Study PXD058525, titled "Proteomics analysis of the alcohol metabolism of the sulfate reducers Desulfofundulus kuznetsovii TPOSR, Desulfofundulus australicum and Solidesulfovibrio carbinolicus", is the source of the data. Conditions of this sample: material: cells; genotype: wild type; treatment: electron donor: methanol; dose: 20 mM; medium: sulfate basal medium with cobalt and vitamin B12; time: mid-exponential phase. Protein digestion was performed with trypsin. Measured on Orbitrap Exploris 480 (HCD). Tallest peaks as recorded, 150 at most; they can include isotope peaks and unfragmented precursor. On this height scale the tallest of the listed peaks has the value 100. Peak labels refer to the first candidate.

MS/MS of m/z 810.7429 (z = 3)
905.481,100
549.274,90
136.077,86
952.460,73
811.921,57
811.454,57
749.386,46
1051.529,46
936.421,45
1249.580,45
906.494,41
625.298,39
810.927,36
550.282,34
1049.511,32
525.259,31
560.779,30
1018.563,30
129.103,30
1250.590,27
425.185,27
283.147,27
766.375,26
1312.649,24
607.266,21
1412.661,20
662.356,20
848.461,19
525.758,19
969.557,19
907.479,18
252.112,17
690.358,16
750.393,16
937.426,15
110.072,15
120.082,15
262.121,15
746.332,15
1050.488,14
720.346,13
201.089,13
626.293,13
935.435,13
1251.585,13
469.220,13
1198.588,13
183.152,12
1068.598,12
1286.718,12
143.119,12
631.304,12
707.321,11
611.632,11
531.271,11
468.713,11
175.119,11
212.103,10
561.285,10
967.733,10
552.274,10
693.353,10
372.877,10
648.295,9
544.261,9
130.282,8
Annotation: 549.274 [y5]; 662.356 [y6]; 749.386 [y7]; 848.461 [y8]; 905.481 [y9]; 1018.563 [y10]; 252.112 [b2]; 607.266 [b6]; 720.346 [b7]; 936.421 [b9]; 468.713 [b9²⁺]; 1049.511 [b10]; 525.259 [b10²⁺]; 560.779 [b11²⁺]; 1249.580 [b12]; 625.298 [b12²⁺]; 1412.661 [b13]; 129.103 [y1-H2O]; 531.271 [y5-H2O]; 201.089 [internal AE]; 212.103 [internal NP]; 110.072 [imm(H)]; 136.077 [imm(Y)]; 525.758 [b10²⁺ M+1]; 550.282 [y5 M+1]; 561.285 [b11²⁺ M+1]; 750.393 [y7 M+1]; 937.426 [b9 M+1]; 1250.590 [b12 M+1]; 1251.585 [b12 M+2]
Putative IDs: {"HNPGSNLTDLAEYIGVSLPSMSK": "firm, 99%"}
Calculated mass: 2429.1897 Da
Bond coverage: 13 of 22
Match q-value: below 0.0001
Precursor neutral mass: 2429.207 Da
Order taken from the database: H1-N2, P3-N6, T8-D9, P19-K23